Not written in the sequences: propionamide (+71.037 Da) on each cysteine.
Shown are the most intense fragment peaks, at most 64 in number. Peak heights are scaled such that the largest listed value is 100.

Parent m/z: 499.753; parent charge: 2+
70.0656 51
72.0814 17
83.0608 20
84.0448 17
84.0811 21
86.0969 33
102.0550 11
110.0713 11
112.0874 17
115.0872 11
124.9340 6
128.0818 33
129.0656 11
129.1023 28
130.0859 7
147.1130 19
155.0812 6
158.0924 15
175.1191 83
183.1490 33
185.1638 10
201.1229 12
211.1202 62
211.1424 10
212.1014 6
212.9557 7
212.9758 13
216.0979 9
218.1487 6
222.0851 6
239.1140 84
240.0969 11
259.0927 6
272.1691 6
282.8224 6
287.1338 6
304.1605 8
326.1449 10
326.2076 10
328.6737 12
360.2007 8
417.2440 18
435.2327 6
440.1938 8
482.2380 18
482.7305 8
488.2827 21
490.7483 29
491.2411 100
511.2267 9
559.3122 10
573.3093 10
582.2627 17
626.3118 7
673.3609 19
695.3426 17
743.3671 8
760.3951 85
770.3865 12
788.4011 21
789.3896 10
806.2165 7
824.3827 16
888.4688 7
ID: none found

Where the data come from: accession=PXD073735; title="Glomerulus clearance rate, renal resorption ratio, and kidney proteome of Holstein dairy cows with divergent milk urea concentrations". Origin (species): Bos taurus. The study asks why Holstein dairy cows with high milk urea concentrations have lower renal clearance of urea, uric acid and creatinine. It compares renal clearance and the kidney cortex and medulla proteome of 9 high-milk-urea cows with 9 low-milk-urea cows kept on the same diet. Experimental condition: strain: German Holstein; material: kidney cortex and medulla; medium: total mixed ration, 15% crude protein. Proteolytic enzyme: trypsin. Instrument = Q Exactive HF.